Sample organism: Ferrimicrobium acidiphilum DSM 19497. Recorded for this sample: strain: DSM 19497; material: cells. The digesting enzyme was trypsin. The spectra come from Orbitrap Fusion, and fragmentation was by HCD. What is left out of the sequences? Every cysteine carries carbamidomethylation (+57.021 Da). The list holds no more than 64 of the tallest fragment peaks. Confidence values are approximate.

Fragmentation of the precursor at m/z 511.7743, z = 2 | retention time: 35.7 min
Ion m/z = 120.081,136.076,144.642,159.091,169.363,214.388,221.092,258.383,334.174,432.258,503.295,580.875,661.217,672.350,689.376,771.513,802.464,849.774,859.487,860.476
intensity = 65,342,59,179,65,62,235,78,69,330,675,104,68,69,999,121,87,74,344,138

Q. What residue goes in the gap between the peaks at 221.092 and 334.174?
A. A residue mass of 113.084, that of leucine or isoleucine (L/I), matches the observed gap of 113.082.

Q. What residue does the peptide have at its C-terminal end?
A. R, arginine.

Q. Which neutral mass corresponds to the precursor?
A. Computed: 1021.534 Da. Method: (m/z − 1.00728) × 2.

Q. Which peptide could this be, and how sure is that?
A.
1. YGLWATVGR - 99%

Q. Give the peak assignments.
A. 689.376 [y6], 503.295 [y5], 859.487 [y8], 136.076 [imm Y], 432.258 [y4], 221.092 [b2], 159.091 [imm W], 802.464 [y7], 334.174 [b3], 672.350 [y6-NH3]

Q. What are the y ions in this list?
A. y4, y5, y6, y7 and y8.

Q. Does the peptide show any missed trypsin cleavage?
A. None present.

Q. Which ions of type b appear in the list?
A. b2 and b3.